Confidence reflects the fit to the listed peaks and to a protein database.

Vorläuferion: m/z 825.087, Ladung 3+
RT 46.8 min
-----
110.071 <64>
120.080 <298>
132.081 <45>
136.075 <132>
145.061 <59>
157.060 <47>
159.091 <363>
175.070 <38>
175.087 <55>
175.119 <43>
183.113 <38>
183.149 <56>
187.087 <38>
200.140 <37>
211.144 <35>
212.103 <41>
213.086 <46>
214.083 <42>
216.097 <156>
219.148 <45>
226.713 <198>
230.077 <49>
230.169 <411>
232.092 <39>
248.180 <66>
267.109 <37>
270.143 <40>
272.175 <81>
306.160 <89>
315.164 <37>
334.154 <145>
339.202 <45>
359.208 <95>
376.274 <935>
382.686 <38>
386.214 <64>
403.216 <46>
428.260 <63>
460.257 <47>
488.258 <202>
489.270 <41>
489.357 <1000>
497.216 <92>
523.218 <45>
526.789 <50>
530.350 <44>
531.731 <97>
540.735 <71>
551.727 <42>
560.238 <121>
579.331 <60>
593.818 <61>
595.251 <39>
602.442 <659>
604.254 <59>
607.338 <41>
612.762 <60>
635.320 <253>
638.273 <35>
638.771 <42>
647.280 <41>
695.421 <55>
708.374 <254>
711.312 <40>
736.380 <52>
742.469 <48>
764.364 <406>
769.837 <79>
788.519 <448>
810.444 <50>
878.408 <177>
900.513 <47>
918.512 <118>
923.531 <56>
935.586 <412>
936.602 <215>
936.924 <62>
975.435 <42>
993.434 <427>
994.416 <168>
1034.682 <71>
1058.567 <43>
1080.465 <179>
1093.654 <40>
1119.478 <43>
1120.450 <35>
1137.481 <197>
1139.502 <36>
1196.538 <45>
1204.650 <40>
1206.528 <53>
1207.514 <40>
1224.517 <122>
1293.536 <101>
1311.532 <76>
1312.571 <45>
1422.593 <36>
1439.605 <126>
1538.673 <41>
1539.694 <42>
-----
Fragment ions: y1 +K[+229.1629] (376.274); y2 +L (489.357); y3 +L (602.442); y4 +W (788.519); y5 +F (935.586); b1 +[+229.1629]-E (359.208); b2 +E (488.258); b3 +F (635.320); b4 +E (764.364); b5 +N (878.408); b6 +D (993.434); b7 +S (1080.465); b8 +G (1137.481); b9 +S (1224.517); b11 +SQ (1439.605); b12 +V (1538.673); b8-H2O (1119.478); b8-NH3 (1120.450); b10-H2O (1293.536); a2 (460.257); int SG (145.061); int SS-H2O (157.060); int SS (175.070); int SGS-H2O (214.083); int SQ (216.097); int ND (230.077); int SGS (232.092); int FW-CO (306.160); int SQV (315.164); int FW (334.154); immonium F (120.080); immonium W (159.091); tag ion (230.169); b2+i (489.270); y5+i (936.602); b12+i (1539.694)
Candidate: [+229.1629]-EEFENDSGSSQVFWLLK[+229.1629], firm, 99%
Elemental formula: C107[13C]8H171N23[15N]2O35
Calculated mass: 2472.2579 Da
Matched intensity: 67%
Cleavages seen: 15 of 16
Observed mass: 2472.239 Da
Residues whose order the peaks leave open: S10-Q11

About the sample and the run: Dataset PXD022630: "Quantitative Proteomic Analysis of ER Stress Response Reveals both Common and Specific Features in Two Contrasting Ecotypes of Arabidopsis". The sample was sourced from Arabidopsis thaliana. Experimental condition: material: whole seedlings. Enzyme: trypsin. Run on Q Exactive, fragmented with HCD.